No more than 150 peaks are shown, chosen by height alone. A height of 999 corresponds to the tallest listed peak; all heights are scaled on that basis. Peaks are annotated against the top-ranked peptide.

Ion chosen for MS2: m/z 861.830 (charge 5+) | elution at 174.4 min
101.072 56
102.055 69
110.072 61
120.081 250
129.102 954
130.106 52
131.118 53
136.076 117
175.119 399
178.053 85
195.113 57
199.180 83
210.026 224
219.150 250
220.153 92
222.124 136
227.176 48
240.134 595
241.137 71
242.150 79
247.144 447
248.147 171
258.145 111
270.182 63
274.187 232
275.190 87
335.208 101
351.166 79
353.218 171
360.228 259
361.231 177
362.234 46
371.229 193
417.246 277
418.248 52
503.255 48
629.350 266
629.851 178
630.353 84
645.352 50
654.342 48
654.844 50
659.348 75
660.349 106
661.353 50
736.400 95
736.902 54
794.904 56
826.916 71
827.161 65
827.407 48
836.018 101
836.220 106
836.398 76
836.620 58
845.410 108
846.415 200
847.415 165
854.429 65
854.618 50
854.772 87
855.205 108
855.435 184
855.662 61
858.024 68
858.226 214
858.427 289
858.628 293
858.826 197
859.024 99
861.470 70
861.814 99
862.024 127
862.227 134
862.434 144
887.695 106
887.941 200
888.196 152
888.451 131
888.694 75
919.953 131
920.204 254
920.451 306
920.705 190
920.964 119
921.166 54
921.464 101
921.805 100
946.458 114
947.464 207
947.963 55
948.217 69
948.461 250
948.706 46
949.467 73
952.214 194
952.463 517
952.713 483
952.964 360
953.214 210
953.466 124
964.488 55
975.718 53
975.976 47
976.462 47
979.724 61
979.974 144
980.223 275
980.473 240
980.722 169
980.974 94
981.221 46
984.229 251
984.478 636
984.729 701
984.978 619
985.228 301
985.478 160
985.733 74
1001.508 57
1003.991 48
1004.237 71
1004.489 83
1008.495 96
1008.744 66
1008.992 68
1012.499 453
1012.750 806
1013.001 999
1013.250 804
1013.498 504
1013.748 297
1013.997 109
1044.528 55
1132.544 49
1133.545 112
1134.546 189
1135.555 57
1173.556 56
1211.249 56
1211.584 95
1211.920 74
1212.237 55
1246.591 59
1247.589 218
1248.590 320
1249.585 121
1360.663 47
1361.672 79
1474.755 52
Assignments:
m/z 175.12: y1 +R
m/z 417.25: y3 +LE
m/z 645.35: y5 +LD
m/z 629.35: y11^2+
m/z 736.40: y13^2+ +VD
m/z 854.43: y22^3+
m/z 258.15: b2 +EK
m/z 371.23: b3 +L
m/z 1001.51: b8
m/z 979.97: b16^2+
m/z 1044.53: y18-17^2+
m/z 240.13: b2-18
m/z 353.22: b3-18
m/z 984.48: b8-17
m/z 102.06: a1
m/z 858.02: precursor-18^5+
m/z 858.23: precursor-17^5+
m/z 101.07: Q immonium
m/z 120.08: F immonium
m/z 241.14: b2-18 iso1
m/z 418.25: y3 iso1
m/z 629.85: y11^2+ iso1
m/z 630.35: y11^2+ iso2
m/z 736.90: y13^2+ iso1
m/z 858.43: precursor-17^5+ iso1
m/z 858.63: precursor-17^5+ iso2
m/z 858.83: precursor-17^5+ iso3
m/z 980.47: b16^2+ iso1
m/z 980.97: b16^2+ iso2
Suggested sequence: EKLQEEMLQREEAENTLQSFRQDVDNASLARLDLER selected as M+1 - moderate, 70%; EKLQEEMLQREEAENTLQSFRQ[Deamidated]DVDNASLARLDLER - very low, 15%
Precursor neutral mass: 4304.114 Da (M+1 peak)

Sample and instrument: Sample: Homo sapiens. The sample: material: peripheral blood mononuclear cells; treatment: untreated control; extract: nuclear proteins; method: Q Exactive LC-MS/MS. Digestion was done with trypsin. For these spectra the fragmentation method was HCD.